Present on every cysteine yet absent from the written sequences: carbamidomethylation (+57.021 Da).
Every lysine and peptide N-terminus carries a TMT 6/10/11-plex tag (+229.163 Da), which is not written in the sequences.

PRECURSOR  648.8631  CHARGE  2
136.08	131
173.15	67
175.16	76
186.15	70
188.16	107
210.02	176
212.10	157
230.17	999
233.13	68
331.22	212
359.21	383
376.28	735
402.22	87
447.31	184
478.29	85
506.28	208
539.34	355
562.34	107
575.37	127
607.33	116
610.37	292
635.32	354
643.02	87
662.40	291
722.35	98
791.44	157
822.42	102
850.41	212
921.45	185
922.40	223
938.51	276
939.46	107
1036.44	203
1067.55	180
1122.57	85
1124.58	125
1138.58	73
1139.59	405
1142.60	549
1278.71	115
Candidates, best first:
* EFESQAK | firm
Molecular formula: C52[13C]8H95N11[15N]2O18; Calculated monoisotopic mass: 1295.7127 Da; Precursor mass error: -0.8 ppm; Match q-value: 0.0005; Precursor neutral mass: 1295.712 Da; Order taken from the database: none
Peak annotations: 230.17 -> whole tag | 331.22 -> a1 | 359.21 -> b1 | 376.28 -> y1 | 447.31 -> y2 | 478.29 -> a2 | 506.28 -> b2 | 575.37 -> y3 | 607.33 -> a3 | 635.32 -> b3 | 662.40 -> y4 | 722.35 -> b4 | 791.44 -> y5 | 822.42 -> a5 | 850.41 -> b5 | 921.45 -> b6 | 938.51 -> y6

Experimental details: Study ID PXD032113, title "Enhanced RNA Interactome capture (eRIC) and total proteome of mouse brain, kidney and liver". The sample was prepared from Mus musculus. Recorded for this sample: strain: C57BL/6J; genotype: wild type. The protease used was trypsin. Measurements were performed with Orbitrap Fusion Lumos as the instrument.